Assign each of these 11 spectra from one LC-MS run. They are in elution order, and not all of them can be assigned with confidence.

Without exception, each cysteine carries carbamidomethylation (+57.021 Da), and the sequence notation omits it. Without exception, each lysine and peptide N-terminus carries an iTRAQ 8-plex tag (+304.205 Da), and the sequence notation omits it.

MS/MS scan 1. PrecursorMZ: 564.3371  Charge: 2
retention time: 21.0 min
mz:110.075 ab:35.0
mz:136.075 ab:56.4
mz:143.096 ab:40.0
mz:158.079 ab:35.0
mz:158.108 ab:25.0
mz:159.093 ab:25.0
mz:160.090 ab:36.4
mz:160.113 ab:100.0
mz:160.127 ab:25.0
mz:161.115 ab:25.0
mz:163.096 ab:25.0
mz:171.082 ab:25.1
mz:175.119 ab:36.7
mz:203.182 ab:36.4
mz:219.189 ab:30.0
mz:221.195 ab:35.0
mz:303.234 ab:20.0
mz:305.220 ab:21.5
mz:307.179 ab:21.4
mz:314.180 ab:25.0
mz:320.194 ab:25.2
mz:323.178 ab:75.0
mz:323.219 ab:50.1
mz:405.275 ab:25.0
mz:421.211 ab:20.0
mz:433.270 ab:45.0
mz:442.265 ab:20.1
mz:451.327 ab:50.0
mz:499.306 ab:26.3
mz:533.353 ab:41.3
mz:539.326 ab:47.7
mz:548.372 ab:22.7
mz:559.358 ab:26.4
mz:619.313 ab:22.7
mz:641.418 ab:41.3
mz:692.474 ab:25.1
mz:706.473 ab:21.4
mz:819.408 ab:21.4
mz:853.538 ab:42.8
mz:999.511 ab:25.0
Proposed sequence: none found

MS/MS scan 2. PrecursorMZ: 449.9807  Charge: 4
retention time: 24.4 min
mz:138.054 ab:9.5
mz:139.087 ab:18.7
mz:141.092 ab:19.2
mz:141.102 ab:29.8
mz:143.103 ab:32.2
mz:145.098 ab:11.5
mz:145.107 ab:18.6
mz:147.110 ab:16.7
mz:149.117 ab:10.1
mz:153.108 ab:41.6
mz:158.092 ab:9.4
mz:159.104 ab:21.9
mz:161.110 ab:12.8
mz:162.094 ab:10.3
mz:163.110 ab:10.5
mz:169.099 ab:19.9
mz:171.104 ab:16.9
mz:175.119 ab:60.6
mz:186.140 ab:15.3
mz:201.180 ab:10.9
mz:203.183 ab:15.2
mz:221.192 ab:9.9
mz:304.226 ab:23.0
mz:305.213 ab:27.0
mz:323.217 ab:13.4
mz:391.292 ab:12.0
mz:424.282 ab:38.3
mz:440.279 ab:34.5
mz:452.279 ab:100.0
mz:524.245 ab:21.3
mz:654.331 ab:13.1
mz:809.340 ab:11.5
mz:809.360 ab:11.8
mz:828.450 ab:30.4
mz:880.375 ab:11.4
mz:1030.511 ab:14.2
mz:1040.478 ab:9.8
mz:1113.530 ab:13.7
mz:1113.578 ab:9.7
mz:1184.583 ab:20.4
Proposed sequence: no confident match

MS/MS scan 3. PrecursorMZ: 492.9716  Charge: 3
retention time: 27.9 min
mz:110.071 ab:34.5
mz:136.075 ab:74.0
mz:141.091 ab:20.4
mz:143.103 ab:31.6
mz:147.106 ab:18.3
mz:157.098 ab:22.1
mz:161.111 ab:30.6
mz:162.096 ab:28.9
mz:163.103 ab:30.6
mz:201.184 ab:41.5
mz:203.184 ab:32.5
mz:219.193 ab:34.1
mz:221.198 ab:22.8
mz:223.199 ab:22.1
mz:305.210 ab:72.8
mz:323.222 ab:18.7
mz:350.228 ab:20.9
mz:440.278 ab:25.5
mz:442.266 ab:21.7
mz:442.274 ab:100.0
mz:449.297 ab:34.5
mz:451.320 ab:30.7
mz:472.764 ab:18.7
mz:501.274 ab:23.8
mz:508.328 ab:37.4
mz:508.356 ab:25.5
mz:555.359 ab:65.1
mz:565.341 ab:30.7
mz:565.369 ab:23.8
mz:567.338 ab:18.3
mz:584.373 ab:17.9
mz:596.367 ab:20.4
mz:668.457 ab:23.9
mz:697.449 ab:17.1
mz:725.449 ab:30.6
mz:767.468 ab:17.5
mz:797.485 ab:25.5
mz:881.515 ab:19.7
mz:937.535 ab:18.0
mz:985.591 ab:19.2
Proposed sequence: unknown

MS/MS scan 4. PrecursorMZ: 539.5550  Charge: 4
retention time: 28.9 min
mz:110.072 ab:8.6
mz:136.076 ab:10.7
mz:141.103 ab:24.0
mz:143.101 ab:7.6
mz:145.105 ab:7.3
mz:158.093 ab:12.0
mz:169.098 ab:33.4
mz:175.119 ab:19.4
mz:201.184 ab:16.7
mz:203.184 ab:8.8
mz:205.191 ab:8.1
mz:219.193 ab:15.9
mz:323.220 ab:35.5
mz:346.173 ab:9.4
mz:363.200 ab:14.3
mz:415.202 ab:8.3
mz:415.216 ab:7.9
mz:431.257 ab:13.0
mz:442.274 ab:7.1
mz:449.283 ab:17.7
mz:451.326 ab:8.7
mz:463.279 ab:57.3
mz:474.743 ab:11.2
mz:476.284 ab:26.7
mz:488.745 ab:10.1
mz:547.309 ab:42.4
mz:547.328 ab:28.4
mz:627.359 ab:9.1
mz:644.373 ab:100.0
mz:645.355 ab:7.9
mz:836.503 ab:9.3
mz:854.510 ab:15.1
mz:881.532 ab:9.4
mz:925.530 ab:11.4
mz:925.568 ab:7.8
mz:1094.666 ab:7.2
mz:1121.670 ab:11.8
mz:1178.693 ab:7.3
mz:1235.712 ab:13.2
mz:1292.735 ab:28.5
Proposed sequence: unknown

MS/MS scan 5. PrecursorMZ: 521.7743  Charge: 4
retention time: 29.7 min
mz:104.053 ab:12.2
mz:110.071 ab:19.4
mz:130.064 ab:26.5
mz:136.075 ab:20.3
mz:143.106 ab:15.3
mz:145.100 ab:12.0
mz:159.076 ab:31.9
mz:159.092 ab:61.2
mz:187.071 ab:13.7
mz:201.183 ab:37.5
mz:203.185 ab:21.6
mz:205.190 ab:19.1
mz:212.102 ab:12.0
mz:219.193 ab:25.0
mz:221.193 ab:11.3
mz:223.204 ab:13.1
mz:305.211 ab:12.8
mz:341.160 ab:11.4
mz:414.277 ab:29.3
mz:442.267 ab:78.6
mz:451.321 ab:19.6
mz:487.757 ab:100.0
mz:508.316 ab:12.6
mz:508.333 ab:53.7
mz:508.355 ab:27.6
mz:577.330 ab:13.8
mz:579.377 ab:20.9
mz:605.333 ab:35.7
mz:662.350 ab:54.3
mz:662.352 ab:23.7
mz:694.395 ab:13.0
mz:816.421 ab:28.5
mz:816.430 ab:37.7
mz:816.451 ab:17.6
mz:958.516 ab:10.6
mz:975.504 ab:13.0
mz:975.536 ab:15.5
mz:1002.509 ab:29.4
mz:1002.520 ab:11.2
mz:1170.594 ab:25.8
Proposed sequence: unassigned

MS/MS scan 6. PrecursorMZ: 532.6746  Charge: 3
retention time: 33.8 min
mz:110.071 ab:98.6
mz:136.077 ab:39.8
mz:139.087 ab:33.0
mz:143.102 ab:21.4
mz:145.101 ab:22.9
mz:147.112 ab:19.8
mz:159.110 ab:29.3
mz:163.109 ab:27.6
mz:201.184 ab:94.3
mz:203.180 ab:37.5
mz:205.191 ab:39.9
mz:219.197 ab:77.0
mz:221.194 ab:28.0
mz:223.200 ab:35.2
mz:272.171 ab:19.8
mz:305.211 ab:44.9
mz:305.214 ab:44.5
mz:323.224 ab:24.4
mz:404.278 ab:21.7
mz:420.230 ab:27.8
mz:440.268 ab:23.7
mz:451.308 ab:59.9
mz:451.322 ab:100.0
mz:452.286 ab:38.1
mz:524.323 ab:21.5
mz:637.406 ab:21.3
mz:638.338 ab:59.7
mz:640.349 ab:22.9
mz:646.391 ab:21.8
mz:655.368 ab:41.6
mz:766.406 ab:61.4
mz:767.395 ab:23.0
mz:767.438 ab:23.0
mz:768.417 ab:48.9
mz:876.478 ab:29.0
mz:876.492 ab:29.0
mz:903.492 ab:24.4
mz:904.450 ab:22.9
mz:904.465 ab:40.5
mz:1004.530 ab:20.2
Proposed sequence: not identified

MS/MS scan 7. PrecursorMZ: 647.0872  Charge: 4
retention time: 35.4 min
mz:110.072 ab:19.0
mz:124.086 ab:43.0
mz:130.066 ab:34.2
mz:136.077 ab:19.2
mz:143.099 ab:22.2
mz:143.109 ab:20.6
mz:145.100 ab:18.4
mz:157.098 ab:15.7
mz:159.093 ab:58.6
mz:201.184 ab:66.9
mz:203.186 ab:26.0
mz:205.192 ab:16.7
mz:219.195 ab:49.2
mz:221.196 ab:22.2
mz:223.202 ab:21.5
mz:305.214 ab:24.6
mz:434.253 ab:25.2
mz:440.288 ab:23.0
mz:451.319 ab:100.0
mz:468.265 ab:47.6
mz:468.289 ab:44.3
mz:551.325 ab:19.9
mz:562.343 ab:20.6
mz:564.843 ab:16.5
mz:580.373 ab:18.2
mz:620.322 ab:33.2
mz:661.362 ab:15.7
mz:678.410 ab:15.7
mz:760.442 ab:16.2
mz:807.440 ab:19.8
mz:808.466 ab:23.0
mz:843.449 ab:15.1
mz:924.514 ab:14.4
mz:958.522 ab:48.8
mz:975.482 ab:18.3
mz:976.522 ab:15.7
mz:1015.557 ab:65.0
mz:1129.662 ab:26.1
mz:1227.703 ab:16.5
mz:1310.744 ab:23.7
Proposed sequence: unidentified

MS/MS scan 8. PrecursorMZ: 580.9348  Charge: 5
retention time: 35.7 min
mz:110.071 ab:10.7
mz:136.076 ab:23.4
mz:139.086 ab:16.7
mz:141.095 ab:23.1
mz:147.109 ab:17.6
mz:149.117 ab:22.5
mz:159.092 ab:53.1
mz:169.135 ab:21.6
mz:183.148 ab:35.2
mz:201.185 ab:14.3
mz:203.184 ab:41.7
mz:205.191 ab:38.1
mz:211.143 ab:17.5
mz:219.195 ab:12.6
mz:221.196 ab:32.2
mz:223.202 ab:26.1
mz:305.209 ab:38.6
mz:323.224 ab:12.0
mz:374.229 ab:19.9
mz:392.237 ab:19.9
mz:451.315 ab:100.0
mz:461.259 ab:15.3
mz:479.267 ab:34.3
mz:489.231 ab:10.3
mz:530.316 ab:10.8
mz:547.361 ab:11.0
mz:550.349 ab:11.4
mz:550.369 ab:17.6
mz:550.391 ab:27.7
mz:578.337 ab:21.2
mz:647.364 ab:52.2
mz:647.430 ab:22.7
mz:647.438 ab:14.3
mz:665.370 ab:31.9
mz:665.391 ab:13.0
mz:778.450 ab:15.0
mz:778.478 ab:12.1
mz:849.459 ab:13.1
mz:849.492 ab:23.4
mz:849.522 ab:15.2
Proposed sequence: no reliable match

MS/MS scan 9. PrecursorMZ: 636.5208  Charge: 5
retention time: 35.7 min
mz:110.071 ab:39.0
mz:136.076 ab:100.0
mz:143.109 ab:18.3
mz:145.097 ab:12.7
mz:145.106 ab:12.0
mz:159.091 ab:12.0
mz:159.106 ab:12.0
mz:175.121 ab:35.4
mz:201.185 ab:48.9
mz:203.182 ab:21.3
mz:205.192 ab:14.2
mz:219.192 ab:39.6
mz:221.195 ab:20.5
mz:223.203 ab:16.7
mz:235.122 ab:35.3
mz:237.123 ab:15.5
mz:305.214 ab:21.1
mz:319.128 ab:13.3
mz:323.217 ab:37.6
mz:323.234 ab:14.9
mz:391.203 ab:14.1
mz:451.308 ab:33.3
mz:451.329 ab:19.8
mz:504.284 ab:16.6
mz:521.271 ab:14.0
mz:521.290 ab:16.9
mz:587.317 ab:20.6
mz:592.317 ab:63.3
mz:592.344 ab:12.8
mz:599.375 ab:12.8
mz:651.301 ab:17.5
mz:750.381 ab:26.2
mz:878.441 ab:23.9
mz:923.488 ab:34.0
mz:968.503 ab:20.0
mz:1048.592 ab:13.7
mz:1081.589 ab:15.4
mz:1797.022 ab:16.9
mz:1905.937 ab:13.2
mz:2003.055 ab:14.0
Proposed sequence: unassigned

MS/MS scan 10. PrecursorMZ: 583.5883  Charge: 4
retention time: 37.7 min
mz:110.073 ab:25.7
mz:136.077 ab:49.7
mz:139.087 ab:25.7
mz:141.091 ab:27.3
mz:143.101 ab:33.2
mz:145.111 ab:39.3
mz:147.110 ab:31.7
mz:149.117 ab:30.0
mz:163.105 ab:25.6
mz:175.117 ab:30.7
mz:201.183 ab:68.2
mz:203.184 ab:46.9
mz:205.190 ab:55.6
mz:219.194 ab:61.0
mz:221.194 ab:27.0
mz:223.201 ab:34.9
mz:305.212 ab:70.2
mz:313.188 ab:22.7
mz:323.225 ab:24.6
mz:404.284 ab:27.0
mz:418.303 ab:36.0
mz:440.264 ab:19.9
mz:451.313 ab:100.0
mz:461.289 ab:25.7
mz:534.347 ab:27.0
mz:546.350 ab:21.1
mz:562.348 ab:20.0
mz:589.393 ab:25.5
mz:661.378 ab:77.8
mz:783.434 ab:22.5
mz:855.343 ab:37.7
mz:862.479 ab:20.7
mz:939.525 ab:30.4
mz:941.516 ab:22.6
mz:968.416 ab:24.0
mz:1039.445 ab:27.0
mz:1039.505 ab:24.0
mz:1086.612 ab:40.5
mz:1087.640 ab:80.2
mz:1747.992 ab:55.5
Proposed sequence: unidentified

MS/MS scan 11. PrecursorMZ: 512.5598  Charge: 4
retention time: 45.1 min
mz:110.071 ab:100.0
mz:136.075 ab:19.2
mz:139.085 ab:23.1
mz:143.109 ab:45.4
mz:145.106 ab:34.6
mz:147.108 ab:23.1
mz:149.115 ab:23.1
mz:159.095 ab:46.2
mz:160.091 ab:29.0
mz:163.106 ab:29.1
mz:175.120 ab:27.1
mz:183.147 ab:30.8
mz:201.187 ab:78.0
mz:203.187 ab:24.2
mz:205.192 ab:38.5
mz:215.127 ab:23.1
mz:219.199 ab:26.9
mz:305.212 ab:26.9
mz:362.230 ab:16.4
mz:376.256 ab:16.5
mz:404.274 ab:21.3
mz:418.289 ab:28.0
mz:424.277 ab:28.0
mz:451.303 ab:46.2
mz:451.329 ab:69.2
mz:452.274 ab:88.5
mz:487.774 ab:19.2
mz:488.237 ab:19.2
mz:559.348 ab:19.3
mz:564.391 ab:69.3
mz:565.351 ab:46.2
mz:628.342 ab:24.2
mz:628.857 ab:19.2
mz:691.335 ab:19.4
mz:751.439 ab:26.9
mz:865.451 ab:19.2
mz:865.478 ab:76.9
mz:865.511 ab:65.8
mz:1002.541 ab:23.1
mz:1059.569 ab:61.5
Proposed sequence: none found

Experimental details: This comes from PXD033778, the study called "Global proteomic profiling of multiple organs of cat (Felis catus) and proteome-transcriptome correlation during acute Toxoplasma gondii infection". Source species: Felis catus. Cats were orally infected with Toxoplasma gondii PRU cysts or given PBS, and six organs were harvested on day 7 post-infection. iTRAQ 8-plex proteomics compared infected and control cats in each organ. Sample conditions: time: 7 days post-infection. Enzyme used for proteolysis: trypsin. MS used: TripleTOF 5600.